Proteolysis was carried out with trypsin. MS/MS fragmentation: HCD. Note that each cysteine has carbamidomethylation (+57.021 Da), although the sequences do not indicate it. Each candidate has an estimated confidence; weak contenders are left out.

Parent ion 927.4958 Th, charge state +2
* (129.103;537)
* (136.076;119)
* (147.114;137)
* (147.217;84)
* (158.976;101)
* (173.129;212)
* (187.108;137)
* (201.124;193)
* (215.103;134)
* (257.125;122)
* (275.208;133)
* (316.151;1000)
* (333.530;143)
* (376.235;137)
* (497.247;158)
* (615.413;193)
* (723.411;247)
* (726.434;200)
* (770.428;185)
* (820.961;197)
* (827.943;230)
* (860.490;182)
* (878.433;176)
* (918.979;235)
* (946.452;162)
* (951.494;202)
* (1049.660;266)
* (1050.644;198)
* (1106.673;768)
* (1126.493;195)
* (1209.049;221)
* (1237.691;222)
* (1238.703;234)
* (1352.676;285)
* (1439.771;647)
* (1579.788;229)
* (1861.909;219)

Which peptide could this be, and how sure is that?
TVDVSDMGPSHIINIKK
Conf.: 0.99

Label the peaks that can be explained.
129.10 = y1-H2O, 147.11 = y1, 173.13 = a2, 187.11 = internal VS, 201.12 = b2, 215.10 = internal VD, 275.21 = y2, 316.15 = b3, 615.41 = y5, 918.98 = precursor-NH3^2, 1049.66 = y9, 1106.67 = y10, 1126.49 = b11, 1237.69 = y11, 1238.70 = y11 iso1, 1352.68 = b13, 1439.77 = y13, 1579.79 = b15